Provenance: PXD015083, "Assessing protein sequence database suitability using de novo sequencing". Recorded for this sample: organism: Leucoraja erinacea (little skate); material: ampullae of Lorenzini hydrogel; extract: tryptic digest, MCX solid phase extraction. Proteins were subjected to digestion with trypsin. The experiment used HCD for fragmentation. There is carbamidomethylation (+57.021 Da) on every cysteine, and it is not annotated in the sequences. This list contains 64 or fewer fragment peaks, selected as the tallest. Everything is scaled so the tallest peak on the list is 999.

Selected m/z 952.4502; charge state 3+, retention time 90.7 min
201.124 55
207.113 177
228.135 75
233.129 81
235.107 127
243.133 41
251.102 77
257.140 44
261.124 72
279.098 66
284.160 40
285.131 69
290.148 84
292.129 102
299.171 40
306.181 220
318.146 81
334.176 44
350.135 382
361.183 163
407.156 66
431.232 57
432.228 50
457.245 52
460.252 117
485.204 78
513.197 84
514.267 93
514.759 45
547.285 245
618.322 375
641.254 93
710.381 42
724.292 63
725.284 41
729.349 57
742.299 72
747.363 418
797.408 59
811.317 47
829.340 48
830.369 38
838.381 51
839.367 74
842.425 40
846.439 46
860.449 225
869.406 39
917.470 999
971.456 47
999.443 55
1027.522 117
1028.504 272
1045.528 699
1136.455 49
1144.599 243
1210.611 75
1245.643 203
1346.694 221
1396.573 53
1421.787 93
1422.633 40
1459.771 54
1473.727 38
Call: SFDYQTSSYGPYLTTVQGLEASVADR (prob. 0.99)
Mods: none
Protein: Transcobalamin 1 (TCN1, A0A0B4UD87)
Protein positions: 358-383
Measured neutral mass: 2854.329 Da
Order not fixed by the main ion series: S1-F2, S8-G10, P11-Y12, D25-R26
Identified fragments: 290.148 y2 | 361.183 y3 | 460.252 y4 | 547.285 y5 | 618.322 y6 | 747.363 y7 | 860.449 y8 | 917.470 y9 | 1045.528 y10 | 1144.599 y11 | 1245.643 y12 | 1346.694 y13 | 1459.771 y14 | 235.107 b2 | 350.135 b3 | 513.197 b4 | 641.254 b5 | 742.299 b6 | 829.340 b7 | 1136.455 b10 | 1396.573 b12 | 729.349 y7-18 | 1027.522 y10-18 | 1028.504 y10-17 | 514.267 y10-18^2 | 514.759 y10-17^2 | 724.292 b6-18 | 725.284 b6-17 | 207.113 a2 | 485.204 a4 | 201.124 int(TV) | 228.135 int(VQ) | 233.129 int(PY-28) | 243.133 int(LE) | 251.102 int(SY) | 261.124 int(PY) | 279.098 int(DY) | 292.129 int(YQ) | 299.171 int(QGL) | 318.146 int(YGP) | 407.156 int(DYQ) | 431.232 int(GPYL)